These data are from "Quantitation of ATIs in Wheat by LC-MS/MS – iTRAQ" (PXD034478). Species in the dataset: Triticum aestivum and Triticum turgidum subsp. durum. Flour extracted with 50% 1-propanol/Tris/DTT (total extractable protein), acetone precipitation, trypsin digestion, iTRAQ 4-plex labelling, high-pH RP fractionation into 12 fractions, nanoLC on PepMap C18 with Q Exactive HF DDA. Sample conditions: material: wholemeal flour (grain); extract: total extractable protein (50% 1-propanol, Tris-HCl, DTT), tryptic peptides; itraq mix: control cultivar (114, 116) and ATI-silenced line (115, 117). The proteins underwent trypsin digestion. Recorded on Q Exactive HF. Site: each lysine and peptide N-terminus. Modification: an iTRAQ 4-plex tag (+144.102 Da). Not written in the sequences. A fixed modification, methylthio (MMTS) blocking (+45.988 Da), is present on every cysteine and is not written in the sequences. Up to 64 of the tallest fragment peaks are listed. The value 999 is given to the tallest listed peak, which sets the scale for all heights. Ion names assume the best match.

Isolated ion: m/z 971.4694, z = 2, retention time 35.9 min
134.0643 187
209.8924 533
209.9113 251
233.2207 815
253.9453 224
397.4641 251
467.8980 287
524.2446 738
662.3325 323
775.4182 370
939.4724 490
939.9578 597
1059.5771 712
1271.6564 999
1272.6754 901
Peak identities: y7 at 775.42, y10 at 1059.58, y12 at 1271.66, b3 at 524.24, precursor-CH4SO^2 at 939.47
Candidates:
  SYEM(+15.99)PDGQVITIGSER (confidence 90%)
Chemical formula: C79[13C]3H132N21[15N]O30S
Calculated monoisotopic mass: 1940.9271 Da
Precursor error: -1.5 ppm
Intensity explained: 43%
Bonds covered: 4 of 15
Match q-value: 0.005
Stretches of unproven order: S1-E3, P5-D6, G7-V9, I10-R16